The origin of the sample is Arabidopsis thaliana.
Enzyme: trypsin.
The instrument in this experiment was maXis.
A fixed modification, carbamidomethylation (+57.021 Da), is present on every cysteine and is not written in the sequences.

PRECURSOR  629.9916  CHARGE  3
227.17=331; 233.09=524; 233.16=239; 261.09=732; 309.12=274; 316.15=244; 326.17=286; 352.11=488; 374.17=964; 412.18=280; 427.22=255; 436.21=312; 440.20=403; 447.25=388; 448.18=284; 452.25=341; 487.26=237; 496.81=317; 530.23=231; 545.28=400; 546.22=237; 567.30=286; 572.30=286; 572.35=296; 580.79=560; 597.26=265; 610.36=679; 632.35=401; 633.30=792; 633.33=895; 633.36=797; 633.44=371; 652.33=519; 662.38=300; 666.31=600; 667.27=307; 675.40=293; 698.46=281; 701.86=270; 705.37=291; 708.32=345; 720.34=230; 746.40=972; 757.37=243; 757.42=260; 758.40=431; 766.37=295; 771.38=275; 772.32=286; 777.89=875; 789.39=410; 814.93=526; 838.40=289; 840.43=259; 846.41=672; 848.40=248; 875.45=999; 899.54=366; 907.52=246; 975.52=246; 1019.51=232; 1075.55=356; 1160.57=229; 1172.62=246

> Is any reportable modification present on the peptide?
No, none to report.

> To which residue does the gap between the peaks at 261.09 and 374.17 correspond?
The separation is 113.08, consistent with leucine or isoleucine (L/I) at residue mass 113.08.

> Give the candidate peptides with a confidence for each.
MELLLQQSVGHAESAFK
Reliability: 0.99

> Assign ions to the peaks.
374.17 [b(3)], 261.09 [b(2)], 846.41 [y(8)], 580.79 [y(11)²⁺], 233.09 [a(2)], 652.33 [y(6)], 789.39 [y(7)], 452.25 [y(4)], 771.38 [y(7)-H2O], 1160.57 [y(11)]